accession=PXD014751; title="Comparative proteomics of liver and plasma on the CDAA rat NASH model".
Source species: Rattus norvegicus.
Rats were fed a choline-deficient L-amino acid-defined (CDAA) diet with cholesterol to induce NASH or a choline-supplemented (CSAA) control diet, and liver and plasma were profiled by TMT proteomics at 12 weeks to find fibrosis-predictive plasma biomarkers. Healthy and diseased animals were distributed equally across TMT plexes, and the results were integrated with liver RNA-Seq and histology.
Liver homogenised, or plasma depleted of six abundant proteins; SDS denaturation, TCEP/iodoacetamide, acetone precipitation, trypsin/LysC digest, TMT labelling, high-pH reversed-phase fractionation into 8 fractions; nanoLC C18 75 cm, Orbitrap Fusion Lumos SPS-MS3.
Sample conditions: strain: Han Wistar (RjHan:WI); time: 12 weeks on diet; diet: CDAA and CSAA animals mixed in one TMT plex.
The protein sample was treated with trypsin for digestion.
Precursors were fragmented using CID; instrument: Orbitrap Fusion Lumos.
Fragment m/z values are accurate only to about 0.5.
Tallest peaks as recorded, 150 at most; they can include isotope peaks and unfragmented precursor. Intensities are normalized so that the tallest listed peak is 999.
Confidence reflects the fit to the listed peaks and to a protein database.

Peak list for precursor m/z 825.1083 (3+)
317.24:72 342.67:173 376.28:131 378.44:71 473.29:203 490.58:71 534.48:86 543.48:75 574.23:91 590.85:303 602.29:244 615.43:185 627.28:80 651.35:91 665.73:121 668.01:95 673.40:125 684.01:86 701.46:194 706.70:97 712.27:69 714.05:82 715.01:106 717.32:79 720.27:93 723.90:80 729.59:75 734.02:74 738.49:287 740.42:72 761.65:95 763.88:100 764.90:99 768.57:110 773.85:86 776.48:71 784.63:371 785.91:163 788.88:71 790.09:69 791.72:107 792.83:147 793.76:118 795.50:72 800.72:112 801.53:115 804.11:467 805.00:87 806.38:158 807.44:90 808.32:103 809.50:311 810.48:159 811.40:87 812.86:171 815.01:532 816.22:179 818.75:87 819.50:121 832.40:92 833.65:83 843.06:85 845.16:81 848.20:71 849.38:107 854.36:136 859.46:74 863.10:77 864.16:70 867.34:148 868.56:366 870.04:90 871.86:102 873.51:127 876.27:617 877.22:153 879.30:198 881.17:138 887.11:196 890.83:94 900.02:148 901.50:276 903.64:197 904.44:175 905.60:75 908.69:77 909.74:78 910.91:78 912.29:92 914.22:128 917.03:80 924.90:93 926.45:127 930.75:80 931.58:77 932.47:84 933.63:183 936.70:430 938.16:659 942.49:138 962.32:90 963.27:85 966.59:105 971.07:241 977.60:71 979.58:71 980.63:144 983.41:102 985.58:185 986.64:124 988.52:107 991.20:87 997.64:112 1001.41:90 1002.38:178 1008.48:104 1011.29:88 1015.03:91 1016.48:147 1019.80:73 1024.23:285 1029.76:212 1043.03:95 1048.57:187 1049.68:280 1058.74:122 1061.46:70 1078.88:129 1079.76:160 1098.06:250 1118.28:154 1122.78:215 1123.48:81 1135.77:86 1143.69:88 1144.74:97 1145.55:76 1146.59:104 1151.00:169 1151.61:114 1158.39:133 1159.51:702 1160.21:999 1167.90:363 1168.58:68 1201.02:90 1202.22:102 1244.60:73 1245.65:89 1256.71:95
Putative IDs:
  [TMT6plex]-SVGEVMAIGRTFEESFQK[TMT6plex] [almost certain]
Mods: a TMT 6/10/11-plex tag on the N-terminus and a TMT 6/10/11-plex tag on K18
Chemical formula: C104[13C]8H179N25[15N]2O33S
Precursor mass error: -2.3 ppm
Explained intensity: 19%
Protein match: Carbamoyl-phosphate synthase [ammonia], mitochondrial (Cps1, P07756)
Location: 794-811
Species: Rattus norvegicus
Precursor neutral mass: 2472.303 Da
Order not shown by the fragments: G9-R10, F12-E13
Peak labels: b13++ = 804.11; y14++ = 936.70; b14++ = 868.56; y4 = 738.49; b17++ = 1049.68; b4 = 602.29; y16++ = 1029.76; b3 = 473.29; y13++ = 887.11; b5 = 701.46; b10++ = 615.43; b16++ = 985.58; y11++ = 785.91; b8 = 1016.48; y1 = 376.28; b6 = 832.40; y3 = 651.35; y7 = 1143.69; y10++ = 729.59; y8 = 1244.60; b1 = 317.24; y6-NH3 = 979.58